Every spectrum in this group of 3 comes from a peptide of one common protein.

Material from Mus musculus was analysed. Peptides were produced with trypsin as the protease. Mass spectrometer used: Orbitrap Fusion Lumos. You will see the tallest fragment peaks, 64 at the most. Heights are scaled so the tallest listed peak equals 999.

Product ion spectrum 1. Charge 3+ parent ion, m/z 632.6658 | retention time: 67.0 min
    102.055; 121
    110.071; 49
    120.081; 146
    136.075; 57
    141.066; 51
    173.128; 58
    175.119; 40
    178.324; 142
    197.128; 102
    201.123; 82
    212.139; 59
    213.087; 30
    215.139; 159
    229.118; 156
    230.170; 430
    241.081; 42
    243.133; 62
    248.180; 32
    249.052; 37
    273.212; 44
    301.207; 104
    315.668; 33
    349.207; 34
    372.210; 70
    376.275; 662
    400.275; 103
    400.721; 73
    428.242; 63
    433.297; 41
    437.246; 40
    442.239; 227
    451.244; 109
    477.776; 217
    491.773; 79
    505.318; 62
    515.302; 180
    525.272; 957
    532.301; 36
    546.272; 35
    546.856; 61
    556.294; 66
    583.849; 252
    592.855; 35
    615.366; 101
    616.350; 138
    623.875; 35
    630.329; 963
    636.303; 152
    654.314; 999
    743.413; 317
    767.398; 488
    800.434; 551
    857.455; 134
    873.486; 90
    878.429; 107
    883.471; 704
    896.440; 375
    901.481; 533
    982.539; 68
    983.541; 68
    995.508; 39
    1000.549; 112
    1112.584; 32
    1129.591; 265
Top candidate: [+229.1629]-AVN[+0.9840]DLGTVEIEC[+45.9877]K[+229.1629]
Match probability: 99%
Assigned peaks: immonium E 102.06, int(TV-28) 173.13, int(TV) 201.12, int(EI-28) 215.14, int(DL) 229.12, cleaved tag 230.17, int(EI) 243.13, a1 273.21, b1 301.21, y1 376.28, b2 400.28, b3 515.30, y2 525.27, b4 630.33, y3-18 636.30, y3 654.31, b5 743.41, y4 767.40, b6 800.43, a7 873.49, y5-18 878.43, b7-18 883.47, y5 896.44, b7 901.48, b8-18 982.54, b8-18 13C 983.54, y6 995.51, b8 1000.55, b9 1129.59

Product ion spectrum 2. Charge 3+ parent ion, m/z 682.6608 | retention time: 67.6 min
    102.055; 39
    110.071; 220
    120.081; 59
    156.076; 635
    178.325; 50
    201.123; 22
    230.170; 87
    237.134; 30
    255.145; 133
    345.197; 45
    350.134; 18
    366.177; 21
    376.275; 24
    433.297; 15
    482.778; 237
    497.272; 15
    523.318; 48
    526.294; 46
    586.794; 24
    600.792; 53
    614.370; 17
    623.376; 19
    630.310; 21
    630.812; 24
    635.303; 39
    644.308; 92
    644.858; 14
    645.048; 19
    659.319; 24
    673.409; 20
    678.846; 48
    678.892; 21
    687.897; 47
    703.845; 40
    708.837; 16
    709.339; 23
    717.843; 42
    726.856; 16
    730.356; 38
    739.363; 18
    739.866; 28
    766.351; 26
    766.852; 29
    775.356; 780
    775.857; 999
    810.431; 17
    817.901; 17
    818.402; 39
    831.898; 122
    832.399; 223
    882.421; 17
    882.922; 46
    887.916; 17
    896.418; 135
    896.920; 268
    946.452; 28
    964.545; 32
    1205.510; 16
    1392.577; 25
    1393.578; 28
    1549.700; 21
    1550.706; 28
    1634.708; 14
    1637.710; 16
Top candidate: [+229.1629]-DK[+229.1629]FDSC[+45.9877]SFDLEVH
Match probability: 99%
Assigned peaks: immonium E 102.06, immonium H 110.07, immonium F 120.08, y1 156.08, cleaved tag 230.17, y2-18 237.13, y2 255.15, b1 345.20, int(FDS) 350.13, y3-18 366.18, b4^2+ 482.78, y4 497.27, b5^2+ 526.29, b6^2+ 600.79, b7-18^2+ 635.30, b7^2+ 644.31, b8-18^2+ 708.84, b8-18^2+ 13C 709.34, b8^2+ 717.84, b9-18^2+ 766.35, b9-18^2+ 13C 766.85, b9^2+ 775.36, b9^2+ 13C 775.86, b10^2+ 831.90, b10^2+ 13C 832.40, b11^2+ 896.42, b11^2+ 13C 896.92, b4 964.55, b9 1549.70, b9 13C 1550.71

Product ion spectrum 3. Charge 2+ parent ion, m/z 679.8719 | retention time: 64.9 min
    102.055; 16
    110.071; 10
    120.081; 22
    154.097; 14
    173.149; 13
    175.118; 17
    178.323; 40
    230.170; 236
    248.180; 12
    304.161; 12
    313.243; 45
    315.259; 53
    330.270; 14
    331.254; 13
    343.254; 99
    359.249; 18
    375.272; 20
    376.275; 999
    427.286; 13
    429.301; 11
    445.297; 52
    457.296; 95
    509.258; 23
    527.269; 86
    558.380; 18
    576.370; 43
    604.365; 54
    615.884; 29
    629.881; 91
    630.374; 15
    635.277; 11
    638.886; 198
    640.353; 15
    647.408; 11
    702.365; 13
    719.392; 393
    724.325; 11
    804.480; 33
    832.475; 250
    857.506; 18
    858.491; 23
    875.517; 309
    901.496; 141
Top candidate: [+229.1629]-LNFDLC[+47.9847]K[+229.1629]
Match probability: 90%
Assigned peaks: immonium F 120.08, cleaved tag 230.17, a1 315.26, b1 343.25, y1-17 359.25, y1 376.28, a2 429.30, b2 457.30, y2-18 509.26, y2 527.27, a3 576.37, b3 604.37, y3 640.35, b4-17 702.37, b4 719.39, a5 804.48, b5 832.48

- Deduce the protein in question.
  Myosin-binding protein C, slow-type (Mybpc1, A0A571BEN1).

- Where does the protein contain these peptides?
  DKFDSCSFDLEVH (135-147), LNFDLCK (656-662), AVNDLGTVEIECK (1090-1102).

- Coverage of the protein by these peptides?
  33 of 1139 residues covered (3%).